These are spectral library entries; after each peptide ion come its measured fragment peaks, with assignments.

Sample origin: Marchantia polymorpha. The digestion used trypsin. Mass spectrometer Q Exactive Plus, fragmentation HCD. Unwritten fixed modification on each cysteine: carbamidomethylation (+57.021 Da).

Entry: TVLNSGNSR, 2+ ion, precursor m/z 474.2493
101.071	9	?
101.078	3	?
102.055	6	?
105.066	4	?
110.072	3	?
118.733	3	?
122.081	12	?
129.066	4	?
129.102	34	?
130.086	13	?
130.096	3	?
131.081	4	?
136.076	4	?
143.118	20	?
145.123	3	?
146.081	3	?
147.112	28	?
159.076	4	?
169.060	6	?
170.994	3	?
171.113	8	?
173.093	4	?
173.128	100	a2
173.143	5	?
175.119	16	y1
183.112	3	b2-H2O
186.087	10	?
186.124	5	?
187.144	3	?
197.128	5	?
201.123	44	b2
210.707	3	?
211.107	5	?
211.139	3	?
215.139	6	?
216.097	7	?
228.134	6	int LN
229.116	3	?
230.112	4	?
240.134	3	?
260.196	18	?
267.249	3	?
275.206	4	?
276.155	4	?
289.010	3	?
310.212	7	?
326.174	3	?
361.242	5	?
433.214	7	y4
447.259	3	?
456.221	12	?
456.316	6	?
459.798	3	?
485.345	5	?
520.245	23	y5
609.572	3	?
617.265	6	y6-NH3
628.821	3	?
634.290	40	y6
730.345	6	y7-NH3
747.371	65	y7
762.447	4	?
776.409	4	?
859.418	5	?
Estimated confidence: near certain

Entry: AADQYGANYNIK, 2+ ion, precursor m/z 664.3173
101.071	15	imm(Q)
115.087	28	a2
129.066	9	?
129.102	23	y1-H2O
130.086	12	y1-NH3
133.061	27	?
136.076	21	imm(Y)
143.081	45	b2
147.112	35	y1
158.092	9	?
175.118	27	?
185.164	35	?
187.071	11	?
213.159	13	?
226.082	12	?
227.067	8	?
227.102	11	?
233.128	24	?
244.092	69	?
246.155	8	?
247.107	8	?
257.160	18	?
258.108	40	b3
258.144	39	?
260.197	10	y2
261.123	29	?
275.135	22	?
275.171	66	?
278.112	8	?
289.132	8	?
315.129	14	int ADQ
355.159	17	?
359.119	13	?
372.154	9	?
374.240	17	y3
386.162	11	b4
386.203	37	?
390.165	20	?
403.175	14	?
404.212	28	?
407.193	9	?
420.201	20	?
445.238	20	?
484.242	7	?
490.229	8	?
501.265	72	?
504.208	10	?
518.224	48	?
526.760	9	?
536.234	26	?
537.302	15	y4
549.243	70	?
575.762	7	?
633.301	7	?
646.324	72	?
647.225	18	?
651.346	21	y5
722.382	16	y6
779.403	100	y7
926.405	9	?
942.466	61	y8
1053.494	12	y9-NH3
1114.494	16	?
1185.550	8	y10
Estimated confidence: near certain

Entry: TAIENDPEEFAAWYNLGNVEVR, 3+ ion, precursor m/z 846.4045
120.080	56	imm(F)
130.064	12	?
132.080	7	?
136.075	34	imm(Y)
145.096	7	a2
147.111	6	?
159.091	100	imm(W)
173.090	15	b2
175.118	19	y1
187.085	6	?
200.137	6	?
201.123	5	int VE-CO
205.062	5	?
229.117	6	int VE
243.131	5	int IE
258.122	6	int AW
272.170	5	?
274.185	13	y2
278.111	7	int YN
286.174	10	b3
322.152	6	int WY-CO
350.147	5	int WY
356.142	8	int PEE
403.229	18	y3
409.277	7	?
415.215	5	b4
472.200	5	int IEND
500.213	11	?
502.292	9	y4
573.745	8	?
575.285	7	?
603.279	5	?
609.262	9	?
616.338	9	y5
644.283	10	b6
645.280	11	int PEEFAA
673.357	67	y6
728.323	4	?
786.442	22	y7
883.456	10	y8-NH3
900.485	55	y8
938.936	5	y16-NH3++
941.422	7	?
945.512	8	?
952.445	5	?
982.381	5	b9-NH3
999.427	21	b9
1000.414	8	?
1046.509	7	y9-NH3
1063.327	5	?
1063.545	47	y9
1138.508	4	?
1146.471	4	?
1168.618	7	?
1169.631	12	?
1170.615	8	?
1221.543	5	?
1232.577	6	?
1249.614	25	y10
1271.531	5	b12-NH3
1288.561	14	b12
1289.536	6	?
1320.666	13	y11
1321.639	6	?
Estimated confidence: near certain

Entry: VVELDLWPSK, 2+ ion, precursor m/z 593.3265
102.055	3	imm(E)
109.724	2	?
120.081	3	?
129.102	4	y1-H2O
130.086	3	y1-NH3
143.118	4	?
147.113	7	y1
159.091	7	imm(W)
167.055	2	?
171.149	100	a2
175.119	8	?
185.092	2	int PS
187.071	2	?
189.087	2	?
197.128	3	?
199.144	47	b2
201.123	7	int VE-CO
215.139	3	?
229.118	9	int VE
234.145	8	y2
239.094	5	?
244.092	5	?
283.104	2	?
285.009	8	?
288.203	2	?
299.061	5	?
311.170	4	?
313.186	4	y3-H2O
314.098	2	?
328.186	11	b3
329.182	2	?
331.197	81	y3
332.108	3	?
340.150	4	int ELD-H2O
342.203	3	int VEL
351.165	4	?
355.069	30	?
358.160	7	int ELD
359.240	4	?
373.081	2	?
415.198	3	int DLW
425.240	3	?
443.254	4	?
453.236	3	?
457.231	2	int VELD
471.245	8	int ELDL
472.323	3	?
517.276	17	y4
544.242	3	?
556.297	2	b5
577.344	4	?
629.333	3	?
630.357	8	y5
657.319	6	?
699.451	4	?
700.454	6	?
745.386	14	y6
811.487	2	?
827.506	6	?
828.509	11	?
858.470	19	y7
969.504	6	y8-H2O
987.512	41	y8
1086.577	7	y9
Estimated confidence: very likely

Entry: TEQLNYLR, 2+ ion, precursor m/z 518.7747
101.071	40	imm(Q)
102.055	13	imm(E)
113.071	11	?
120.081	15	?
129.066	7	?
129.102	20	?
130.086	13	?
131.081	19	?
136.076	18	imm(Y)
140.070	16	?
141.066	10	?
143.118	59	?
147.112	29	?
155.117	5	?
159.076	19	?
167.055	5	?
168.065	17	?
171.076	5	?
171.112	16	?
175.119	29	y1
183.112	10	?
185.092	16	?
185.164	19	?
189.087	8	?
197.128	10	?
200.139	24	int LN-CO
201.122	5	?
203.102	90	a2
217.081	8	?
228.134	10	int LN
231.097	43	b2
240.097	7	int EQ-H2O
242.149	5	int QL
258.107	6	int EQ
258.144	5	?
288.202	16	y2
299.061	36	?
310.176	13	?
320.123	5	?
339.166	8	?
349.190	5	?
359.156	15	b3
394.723	29	?
415.034	5	?
451.265	17	y3
471.716	6	?
514.248	6	?
548.283	9	y4-NH3
565.309	55	y4
660.324	6	?
661.317	11	?
678.390	60	y5
788.437	6	?
789.428	25	y6-NH3
790.414	6	?
806.449	100	y6
810.364	16	?
825.394	17	?
831.377	6	?
850.406	6	?
876.393	6	?
877.393	20	?
900.461	5	?
935.491	8	y7
Estimated confidence: near certain

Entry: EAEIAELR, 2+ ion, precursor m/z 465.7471
102.055	31	a1
120.081	20	?
127.050	8	?
129.066	6	?
129.102	18	?
130.050	7	?
130.086	10	?
136.075	19	?
143.118	10	?
147.112	20	?
155.045	6	?
155.081	24	?
159.112	11	?
169.061	6	?
171.148	5	?
172.071	15	?
173.092	29	a2
173.128	15	?
175.119	36	y1
183.076	27	b2-H2O
183.113	6	?
183.149	12	?
185.166	6	?
186.087	6	?
196.144	6	?
197.128	20	?
199.180	18	?
201.087	19	b2
201.123	10	?
211.144	8	?
215.138	9	int EI-CO
218.150	9	?
227.175	9	?
240.133	16	?
243.133	5	int EI
244.092	5	?
269.124	7	?
271.175	7	y2-NH3
284.123	6	?
288.202	43	y2
297.118	19	?
312.119	16	b3-H2O
330.129	7	b3
352.156	5	?
379.195	6	?
385.255	30	?
397.207	5	?
417.245	24	y3
425.202	5	b4-H2O
484.323	12	?
488.282	100	y4
517.296	14	?
601.365	48	y5
615.367	11	?
616.348	9	?
646.340	16	?
703.371	20	?
712.398	9	y6-H2O
718.436	6	?
730.407	27	y6
731.401	10	?
743.452	5	?
759.425	7	?
801.443	5	y7
Estimated confidence: very likely
Also possible: EAELAELR, long shot